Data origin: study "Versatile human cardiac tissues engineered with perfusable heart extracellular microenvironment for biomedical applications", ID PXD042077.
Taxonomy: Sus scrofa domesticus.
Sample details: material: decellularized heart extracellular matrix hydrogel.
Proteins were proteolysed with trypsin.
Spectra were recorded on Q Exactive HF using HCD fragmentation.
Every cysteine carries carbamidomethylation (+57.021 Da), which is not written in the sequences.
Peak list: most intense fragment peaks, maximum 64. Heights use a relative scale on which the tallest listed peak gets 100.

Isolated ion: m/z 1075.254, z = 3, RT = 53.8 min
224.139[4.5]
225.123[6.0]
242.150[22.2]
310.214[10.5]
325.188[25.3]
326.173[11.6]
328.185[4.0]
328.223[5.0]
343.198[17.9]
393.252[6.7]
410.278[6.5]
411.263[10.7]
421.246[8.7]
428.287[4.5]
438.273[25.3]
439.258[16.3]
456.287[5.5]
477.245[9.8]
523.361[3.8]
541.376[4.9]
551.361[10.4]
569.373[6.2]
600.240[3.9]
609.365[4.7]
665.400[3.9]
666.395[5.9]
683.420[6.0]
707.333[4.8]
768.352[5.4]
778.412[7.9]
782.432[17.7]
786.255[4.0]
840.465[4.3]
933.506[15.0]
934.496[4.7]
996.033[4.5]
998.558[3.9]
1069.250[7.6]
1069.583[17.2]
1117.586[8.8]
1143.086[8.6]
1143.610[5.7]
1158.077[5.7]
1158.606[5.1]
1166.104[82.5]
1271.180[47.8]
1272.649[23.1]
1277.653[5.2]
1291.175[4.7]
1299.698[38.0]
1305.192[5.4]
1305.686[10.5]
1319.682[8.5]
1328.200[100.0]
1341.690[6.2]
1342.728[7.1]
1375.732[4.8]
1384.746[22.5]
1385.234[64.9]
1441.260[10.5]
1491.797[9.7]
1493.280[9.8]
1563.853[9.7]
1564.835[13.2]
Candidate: QLTLLGGPIPNT[Formyl]GAALDFVLRDILTESAGSR
Probability correct: 40%
Runners-up: something unlisted 60%
Neutral mass: 3222.740 Da
Peak labels:
| m/z | ion |
|---|---|
| 224.139 | b(2)-H2O+ |
| 225.123 | b(2)-NH3+ |
| 242.150 | b(2)+ |
| 310.214 | int LTL-H2O |
| 325.188 | b(3)-H2O+ |
| 326.173 | b(3)-NH3+ |
| 328.223 | int LTL |
| 343.198 | b(3)+ |
| 428.287 | a(4)+ |
| 438.273 | b(4)-H2O+ |
| 439.258 | b(4)-NH3+ |
| 456.287 | b(4)+ |
| 477.245 | y(5)+ |
| 541.376 | a(5)+ |
| 551.361 | b(5)-H2O+ |
| 569.373 | b(5)+ |
| 609.365 | b(6)-NH3+ |
| 665.400 | b(7)-H2O+ |
| 666.395 | b(7)-NH3+ |
| 683.420 | b(7)+ |
| 707.333 | y(7)+ |
| 782.432 | y(14)++ |
| 933.506 | y(9)+ |
| 996.033 | y(19)++ |
| 1069.250 | precursor-H2O+++ |
| 1069.583 | precursor-NH3+++ |
| 1117.586 | y(21)++ |
| 1166.104 | y(22)++ |
| 1271.180 | y(24)++ |
| 1291.175 | y(25)-NH3++ |
| 1299.698 | y(25)++ |
| 1319.682 | y(26)-NH3++ |
| 1328.200 | y(26)++ |
| 1375.732 | y(27)-H2O++ |
| 1384.746 | y(27)++ |
| 1441.260 | y(28)++ |
| 1491.797 | y(29)++ |
| 1563.853 | y(14)+ |